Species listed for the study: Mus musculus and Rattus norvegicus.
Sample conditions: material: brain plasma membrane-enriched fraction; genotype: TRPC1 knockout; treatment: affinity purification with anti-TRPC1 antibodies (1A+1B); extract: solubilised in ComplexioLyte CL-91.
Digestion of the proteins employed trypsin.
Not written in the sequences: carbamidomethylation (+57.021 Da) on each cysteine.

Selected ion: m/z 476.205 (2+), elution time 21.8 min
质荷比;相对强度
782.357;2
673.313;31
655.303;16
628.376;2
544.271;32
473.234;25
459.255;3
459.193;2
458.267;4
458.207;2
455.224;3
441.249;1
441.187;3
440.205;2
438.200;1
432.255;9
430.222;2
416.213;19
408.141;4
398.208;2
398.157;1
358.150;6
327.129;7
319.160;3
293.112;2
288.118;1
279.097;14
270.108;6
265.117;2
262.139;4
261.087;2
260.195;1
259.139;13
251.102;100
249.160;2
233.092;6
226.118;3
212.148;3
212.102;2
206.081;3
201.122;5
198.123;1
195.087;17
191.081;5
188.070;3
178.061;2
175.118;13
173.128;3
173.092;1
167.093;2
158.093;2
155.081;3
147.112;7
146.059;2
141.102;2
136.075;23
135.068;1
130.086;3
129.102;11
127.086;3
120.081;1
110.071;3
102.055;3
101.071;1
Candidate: DYEAGPGDK
Posterior probability: 99%
Competing matches: -
Mods: none; Elemental formula: C40H58N10O17; Monoisotopic mass: 950.3981 Da; Intensity explained: 71%; Bonds covered: 7 of 8; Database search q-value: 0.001; Species: Mus musculus
Fragment matches: y1 = 147.112; y2 = 262.139; y3 = 319.160; y4 = 416.213; y5 = 473.234; y6 = 544.271; y7 = 673.313; b2 = 279.097; b3 = 408.141; y1-H2O = 129.102; y1-NH3 = 130.086; y4-H2O = 398.208; y5-H2O = 455.224; y7-H2O = 655.303; b2-H2O = 261.087; a2 = 251.102; int. GP-CO = 127.086; int. GP = 155.081; int. GPG = 212.102; int. AGP = 226.118; int. YE-CO = 265.117; int. PGD = 270.108; int. YE = 293.112; int. GPGD = 327.129; E immonium = 102.055; Y immonium = 136.075